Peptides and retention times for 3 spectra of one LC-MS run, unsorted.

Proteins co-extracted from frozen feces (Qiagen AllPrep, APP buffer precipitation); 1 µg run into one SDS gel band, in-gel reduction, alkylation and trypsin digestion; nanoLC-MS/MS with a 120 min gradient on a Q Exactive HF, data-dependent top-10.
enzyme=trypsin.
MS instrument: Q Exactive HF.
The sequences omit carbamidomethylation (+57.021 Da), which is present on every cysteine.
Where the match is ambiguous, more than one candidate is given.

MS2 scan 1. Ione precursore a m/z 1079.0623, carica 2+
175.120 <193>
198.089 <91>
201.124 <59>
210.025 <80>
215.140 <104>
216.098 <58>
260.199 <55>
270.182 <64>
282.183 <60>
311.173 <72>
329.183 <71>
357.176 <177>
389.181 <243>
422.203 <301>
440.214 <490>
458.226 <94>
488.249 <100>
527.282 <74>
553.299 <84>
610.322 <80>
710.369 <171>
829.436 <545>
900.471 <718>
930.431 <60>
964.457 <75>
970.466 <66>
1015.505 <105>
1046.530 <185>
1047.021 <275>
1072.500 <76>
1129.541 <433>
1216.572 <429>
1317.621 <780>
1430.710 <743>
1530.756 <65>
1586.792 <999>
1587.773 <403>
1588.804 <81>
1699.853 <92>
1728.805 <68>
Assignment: EINTIGVLTSGGDAPGMNAAIR
P(correct): 90%
Other candidates: n/a
Peak annotations: y1 175.12 | internal-NT-H2O 198.09 | a2 215.14 | internal-NT 216.10 | internal-IGV 270.18 | a3 329.18 | b3 357.18 | b4-H2O 440.21 | b4 458.23 | b5-H2O 553.30 | b6-H2O 610.32 | b7-NH3 710.37 | y8 829.44 | y9 900.47 | y10 1015.51 | y12 1129.54 | y13 1216.57 | y14 1317.62 | y15 1430.71 | y17 1586.79 | y18 1699.85
tR = 75.8 min

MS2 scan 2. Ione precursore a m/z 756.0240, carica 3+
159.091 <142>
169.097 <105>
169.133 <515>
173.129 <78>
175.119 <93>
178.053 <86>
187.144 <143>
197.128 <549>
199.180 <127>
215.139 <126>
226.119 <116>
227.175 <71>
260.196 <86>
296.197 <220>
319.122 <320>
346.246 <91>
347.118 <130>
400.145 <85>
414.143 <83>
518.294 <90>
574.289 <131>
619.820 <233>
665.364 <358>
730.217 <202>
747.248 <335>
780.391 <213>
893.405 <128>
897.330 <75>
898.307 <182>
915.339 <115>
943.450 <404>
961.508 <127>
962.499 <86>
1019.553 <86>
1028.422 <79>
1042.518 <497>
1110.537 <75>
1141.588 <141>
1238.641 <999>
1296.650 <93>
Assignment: CWNDNGPAIPVVYDFGDAKK
P(correct): 99%
Other candidates: n/a
Peak annotations: imm W 159.09 | internal-PA 169.10 | internal-PV-CO 169.13 | internal-PV 197.13 | internal-GPA 226.12 | internal-PVV 296.20 | a2 319.12 | y3 346.25 | b2 347.12 | y5 518.29 | internal-PVVYD 574.29 | y11^2+ 619.82 | y6 665.36 | b6-NH3 730.22 | b6 747.25 | y7 780.39 | b8-H2O 897.33 | b8-NH3 898.31 | b8 915.34 | y8 943.45 | b9 1028.42 | y9 1042.52 | y10 1141.59 | y11 1238.64
tR = 75.0 min

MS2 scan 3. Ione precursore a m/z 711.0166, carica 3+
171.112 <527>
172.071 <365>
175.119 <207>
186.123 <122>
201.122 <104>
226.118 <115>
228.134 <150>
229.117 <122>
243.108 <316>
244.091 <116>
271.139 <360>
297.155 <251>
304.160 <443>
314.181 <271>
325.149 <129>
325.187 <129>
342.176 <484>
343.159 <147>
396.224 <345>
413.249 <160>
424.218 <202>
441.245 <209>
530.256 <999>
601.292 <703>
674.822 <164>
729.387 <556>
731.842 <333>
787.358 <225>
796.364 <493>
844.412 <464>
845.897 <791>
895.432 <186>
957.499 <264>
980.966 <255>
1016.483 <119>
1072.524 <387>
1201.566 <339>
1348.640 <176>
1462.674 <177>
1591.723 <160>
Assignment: VAGNVVENFEDIDKAPEER
P(correct): 99%
Other candidates: n/a
Peak annotations: b2 171.11 | internal-GN 172.07 | y1 175.12 | internal-VE-CO 201.12 | b3 228.13 | internal-VE 229.12 | internal-AGN 243.11 | internal-EN 244.09 | internal-GNV 271.14 | y2 304.16 | a4 314.18 | b4-NH3 325.15 | b4 342.18 | internal-VEN 343.16 | a5 413.25 | b5-NH3 424.22 | b5 441.25 | y4 530.26 | y5 601.29 | y11^2+ 674.82 | y6 729.39 | y12^2+ 731.84 | y13-H2O^2+ 787.36 | y13^2+ 796.36 | y7 844.41 | y14^2+ 845.90 | y15^2+ 895.43 | y8 957.50 | y17^2+ 980.97 | y18^2+ 1016.48 | y9 1072.52 | y10 1201.57 | y11 1348.64 | y12 1462.67 | y13 1591.72
tR = 60.8 min